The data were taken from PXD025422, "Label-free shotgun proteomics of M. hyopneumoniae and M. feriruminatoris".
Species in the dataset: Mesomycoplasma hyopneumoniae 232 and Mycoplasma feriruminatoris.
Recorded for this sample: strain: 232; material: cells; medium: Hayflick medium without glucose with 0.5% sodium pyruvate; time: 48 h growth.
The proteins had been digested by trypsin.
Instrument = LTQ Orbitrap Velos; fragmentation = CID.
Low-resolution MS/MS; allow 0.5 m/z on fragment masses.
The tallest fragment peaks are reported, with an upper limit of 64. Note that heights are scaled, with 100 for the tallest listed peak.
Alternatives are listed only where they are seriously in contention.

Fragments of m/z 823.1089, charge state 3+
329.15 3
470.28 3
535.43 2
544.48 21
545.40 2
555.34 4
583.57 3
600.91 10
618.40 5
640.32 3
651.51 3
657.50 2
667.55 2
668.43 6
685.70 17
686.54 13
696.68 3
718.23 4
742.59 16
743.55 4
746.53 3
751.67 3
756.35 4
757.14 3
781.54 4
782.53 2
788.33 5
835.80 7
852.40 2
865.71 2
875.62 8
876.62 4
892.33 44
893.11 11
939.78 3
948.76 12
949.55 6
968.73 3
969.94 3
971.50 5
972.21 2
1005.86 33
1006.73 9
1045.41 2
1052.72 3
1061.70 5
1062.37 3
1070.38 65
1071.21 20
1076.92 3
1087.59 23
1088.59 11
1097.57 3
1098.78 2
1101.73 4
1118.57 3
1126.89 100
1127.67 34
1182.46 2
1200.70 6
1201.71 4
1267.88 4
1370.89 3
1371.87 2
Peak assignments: y10^2 = 544.48 | b5-17 = 555.34 | y11^2 = 600.91 | y6 = 618.40 | b6-17 = 668.43 | y13^2 = 685.70 | y14^2 = 742.59 | y7 = 746.53 | b7-17 = 781.54 | b7-17 M+1 = 782.53 | y8 = 875.62 | y8 M+1 = 876.62 | y16^2 = 892.33 | y17^2 = 948.76 | y18^2 = 1005.86 | y19^2 = 1070.38 | y10 = 1087.59 | y10 M+1 = 1088.59 | y20^2 = 1126.89 | y11 = 1200.70 | y11 M+1 = 1201.71 | b11 = 1267.88 | y13 = 1370.89 | y13 M+1 = 1371.87
Candidates, best first: {"SQIENLLWLGIIPDEKPGSETK": 0.99}
Mods: none; Molecular formula: C111H179N27O36; Share of listed intensity explained: 67%; Source protein: Glutamate--tRNA ligase (gltX, Q601G1); Location: 56-77; Species: Mesomycoplasma hyopneumoniae; Precursor neutral mass: 2466.305 Da; Order not shown by the fragments: S1-Q2, L7-W8, G10-I11, P13-D14, P17-K22